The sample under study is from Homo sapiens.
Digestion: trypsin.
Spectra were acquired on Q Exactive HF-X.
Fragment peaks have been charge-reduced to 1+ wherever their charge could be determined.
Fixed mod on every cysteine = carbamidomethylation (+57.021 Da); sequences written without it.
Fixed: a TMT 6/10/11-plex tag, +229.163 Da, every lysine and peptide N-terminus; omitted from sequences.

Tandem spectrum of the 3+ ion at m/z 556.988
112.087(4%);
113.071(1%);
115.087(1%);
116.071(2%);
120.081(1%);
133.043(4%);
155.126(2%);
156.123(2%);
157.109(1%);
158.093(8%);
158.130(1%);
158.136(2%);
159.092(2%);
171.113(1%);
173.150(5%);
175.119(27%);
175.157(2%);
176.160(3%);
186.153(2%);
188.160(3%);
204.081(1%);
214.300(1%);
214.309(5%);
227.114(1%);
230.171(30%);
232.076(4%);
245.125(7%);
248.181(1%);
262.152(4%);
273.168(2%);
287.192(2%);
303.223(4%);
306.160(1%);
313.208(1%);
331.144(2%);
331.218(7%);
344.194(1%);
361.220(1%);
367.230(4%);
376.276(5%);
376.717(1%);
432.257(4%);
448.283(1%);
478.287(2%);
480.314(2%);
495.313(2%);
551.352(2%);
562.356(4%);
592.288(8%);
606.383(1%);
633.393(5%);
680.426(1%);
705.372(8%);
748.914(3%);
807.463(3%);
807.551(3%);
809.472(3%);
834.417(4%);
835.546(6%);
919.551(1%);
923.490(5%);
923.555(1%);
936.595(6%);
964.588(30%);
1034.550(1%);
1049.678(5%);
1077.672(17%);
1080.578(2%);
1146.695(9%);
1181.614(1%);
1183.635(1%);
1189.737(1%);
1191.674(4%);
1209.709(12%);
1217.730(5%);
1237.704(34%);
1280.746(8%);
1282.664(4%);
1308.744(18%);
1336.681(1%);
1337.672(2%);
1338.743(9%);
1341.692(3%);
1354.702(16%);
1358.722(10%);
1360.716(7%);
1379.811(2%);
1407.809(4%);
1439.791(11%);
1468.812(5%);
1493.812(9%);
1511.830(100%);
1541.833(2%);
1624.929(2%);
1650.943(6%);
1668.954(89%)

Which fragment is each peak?
- y1, 175.119
- y2, 262.152
- y3, 361.220
- y4, 432.257
- y5, 592.288
- y6, 705.372
- y7, 834.417
- y8, 1191.674
- y9, 1338.743
- b1, 331.218
- b2, 478.287
- b3, 835.546
- b4, 964.588
- b5, 1077.672
- b6, 1237.704
- b7, 1308.744
- b8, 1407.809
- y1-H2O, 157.109
- y1-NH3, 158.093
- y2-NH3, 245.125
- y3-NH3, 344.194
- a1, 303.223
- a3, 807.551
- a4, 936.595
- a5, 1049.678
- a6, 1209.709
- a7, 1280.746
- a8, 1379.811
- p, 1668.954
- int CAV, 331.144
- imm. R-NH3, 112.087
- imm. F, 120.081
- imm. C(cam), 133.043
- intact tag, 230.171

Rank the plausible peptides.
TFKEICAVSR
Est. probability: 0.99

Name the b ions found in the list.
b1, b2, b3, b4, b5, b6, b7 and b8.